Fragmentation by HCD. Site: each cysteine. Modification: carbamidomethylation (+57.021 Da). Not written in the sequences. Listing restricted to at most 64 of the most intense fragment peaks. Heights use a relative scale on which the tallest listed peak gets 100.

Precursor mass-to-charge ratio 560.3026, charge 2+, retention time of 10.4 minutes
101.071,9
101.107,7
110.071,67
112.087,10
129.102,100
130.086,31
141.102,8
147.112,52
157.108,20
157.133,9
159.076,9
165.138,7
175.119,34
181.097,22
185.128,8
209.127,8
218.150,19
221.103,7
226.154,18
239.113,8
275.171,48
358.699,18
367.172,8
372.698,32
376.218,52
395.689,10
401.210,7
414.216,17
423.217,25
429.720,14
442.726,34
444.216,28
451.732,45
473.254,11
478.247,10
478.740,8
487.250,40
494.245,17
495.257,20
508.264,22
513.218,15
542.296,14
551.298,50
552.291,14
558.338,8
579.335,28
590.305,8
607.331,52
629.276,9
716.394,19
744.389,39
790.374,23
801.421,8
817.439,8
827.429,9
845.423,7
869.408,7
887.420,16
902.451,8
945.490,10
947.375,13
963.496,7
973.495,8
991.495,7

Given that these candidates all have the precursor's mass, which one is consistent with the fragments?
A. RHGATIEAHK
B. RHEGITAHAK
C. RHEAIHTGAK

Option C: RHEAIHTGAK. Matched b and y fragment ions: 4 for A, 8 for B and 13 for C.

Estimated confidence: firm, 99%
Marked peaks:
129.102: y1-H2O
110.071: H immonium
147.112: y1
376.218: y4
607.331: b5
551.298: p-H2O++
275.171: y3
451.732: b8++
487.250: b9++
744.389: b6
442.726: b8-H2O++
372.698: b6++
130.086: y1-NH3
579.335: a5
218.150: y2
716.394: a6
414.216: b7-H2O++
494.245: b4
112.087: R-NH3 immonium
945.490: y9-H2O
478.247: b9-H2O++
827.429: b7-H2O
157.133: int. AI-CO
159.076: int. TG
185.128: int. AI
902.451: b8
478.740: b9-NH3++
590.305: b5-NH3
239.113: int. HT
973.495: b9
367.172: int. HTGA
963.496: y9
221.103: int. HT-H2O
101.107: K immonium